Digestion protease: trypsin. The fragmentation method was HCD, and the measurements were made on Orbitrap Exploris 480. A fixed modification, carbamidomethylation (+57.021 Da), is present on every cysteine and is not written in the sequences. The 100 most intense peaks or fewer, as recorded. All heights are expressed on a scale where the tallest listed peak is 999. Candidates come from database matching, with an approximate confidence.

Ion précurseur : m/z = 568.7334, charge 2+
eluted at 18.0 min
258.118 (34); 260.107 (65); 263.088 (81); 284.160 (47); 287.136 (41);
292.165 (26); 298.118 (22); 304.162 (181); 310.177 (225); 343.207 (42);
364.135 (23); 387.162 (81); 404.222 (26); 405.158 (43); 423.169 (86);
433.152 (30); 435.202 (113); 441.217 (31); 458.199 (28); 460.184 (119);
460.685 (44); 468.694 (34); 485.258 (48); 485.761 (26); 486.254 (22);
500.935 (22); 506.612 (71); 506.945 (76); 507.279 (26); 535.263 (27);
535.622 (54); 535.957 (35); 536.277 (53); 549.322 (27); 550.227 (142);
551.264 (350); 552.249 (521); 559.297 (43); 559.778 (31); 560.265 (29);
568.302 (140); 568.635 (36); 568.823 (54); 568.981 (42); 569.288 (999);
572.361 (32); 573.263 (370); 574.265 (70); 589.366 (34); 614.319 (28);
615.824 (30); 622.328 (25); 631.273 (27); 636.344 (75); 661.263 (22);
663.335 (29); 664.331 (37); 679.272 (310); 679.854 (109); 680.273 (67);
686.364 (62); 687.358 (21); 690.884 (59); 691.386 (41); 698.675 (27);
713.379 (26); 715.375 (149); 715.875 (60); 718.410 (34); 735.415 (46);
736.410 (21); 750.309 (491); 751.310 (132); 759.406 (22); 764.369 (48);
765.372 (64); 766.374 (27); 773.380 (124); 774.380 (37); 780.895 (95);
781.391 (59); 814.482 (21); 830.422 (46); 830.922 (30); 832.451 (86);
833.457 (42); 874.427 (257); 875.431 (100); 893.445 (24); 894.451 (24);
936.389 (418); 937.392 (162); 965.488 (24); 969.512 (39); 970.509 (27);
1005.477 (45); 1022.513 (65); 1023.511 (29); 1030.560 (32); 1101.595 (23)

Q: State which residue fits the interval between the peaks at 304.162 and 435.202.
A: A difference of 131.040 is observed; it matches methionine (M), residue mass 131.040.

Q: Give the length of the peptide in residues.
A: 9 residues in total.

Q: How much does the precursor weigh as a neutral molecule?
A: First m/z − 1.00728, then × 2: 1135.452 Da.

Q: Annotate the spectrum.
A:
304.162  y2
435.202  y3
550.227  y4
679.272  y5
750.309  y6
936.389  y7
468.694  y7 2+
387.162  b3
458.199  b4
287.136  y2-NH3
661.263  y5-H2O
460.184  y7-NH3 2+
460.685  y7-NH3 2+ isotope
680.273  y5 isotope
751.310  y6 isotope
937.392  y7 isotope

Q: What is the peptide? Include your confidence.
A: AEWAEDMER (good, 90%)
Probably mixed in: MMTSLPGDER, charge 2, m/z 568.76; its peaks: b2 263.088, b3 364.135, y5 573.263, y7 773.380, y8 874.427